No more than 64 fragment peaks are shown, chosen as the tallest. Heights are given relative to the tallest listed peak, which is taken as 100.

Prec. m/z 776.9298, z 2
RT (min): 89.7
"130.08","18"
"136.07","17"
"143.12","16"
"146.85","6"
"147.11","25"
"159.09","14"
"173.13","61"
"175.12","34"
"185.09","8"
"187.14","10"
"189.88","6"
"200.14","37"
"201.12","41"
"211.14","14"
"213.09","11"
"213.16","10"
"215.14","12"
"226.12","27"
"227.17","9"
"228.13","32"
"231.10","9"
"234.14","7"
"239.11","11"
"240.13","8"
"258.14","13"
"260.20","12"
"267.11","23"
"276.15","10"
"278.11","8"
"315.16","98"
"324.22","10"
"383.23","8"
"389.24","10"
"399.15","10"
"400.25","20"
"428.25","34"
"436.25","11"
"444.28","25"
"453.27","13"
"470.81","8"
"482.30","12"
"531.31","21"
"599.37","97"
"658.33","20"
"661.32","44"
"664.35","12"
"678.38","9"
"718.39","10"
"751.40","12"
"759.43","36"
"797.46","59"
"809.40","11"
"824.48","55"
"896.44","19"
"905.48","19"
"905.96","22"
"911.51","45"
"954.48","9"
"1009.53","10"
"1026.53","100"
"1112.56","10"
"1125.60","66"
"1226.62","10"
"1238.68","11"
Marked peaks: 147.11: y1, 276.15: y2, 389.24: y3, 599.37: y5, 824.48: y7, 911.51: y8, 1026.53: y9, 1125.60: y10, 1238.68: y11, 201.12: b2, 315.16: b3, 428.25: b4, 954.48: b9, 130.08: y1-NH3, 258.14: y2-H2O, 173.13: a2, 400.25: a4, 185.09: internal SP, 200.14: internal LN-CO, 211.14: internal PL, 226.12: internal PQ, 227.17: internal LL, 228.13: internal LN, 324.22: internal PLL, 436.25: internal PQPL
Likeliest peptide: SLNLVDSPQPLLEK (99%)
Elemental formula: C69H117N17O23; Backbone bonds with an ion: 10 of 13; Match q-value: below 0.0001; Neutral mass: 1551.845 Da; Order not shown by the fragments: S1-L2, P8-Q9, P10-L11

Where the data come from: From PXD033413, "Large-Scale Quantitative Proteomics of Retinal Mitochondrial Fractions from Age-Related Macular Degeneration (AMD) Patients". The specimen is from Homo sapiens. Recorded for this sample: material: retinal pigment epithelium, organelle-enriched fraction; clinical group: no AMD (Minnesota Grading System stage 1). Digest: trypsin. Measured on Orbitrap Fusion Lumos.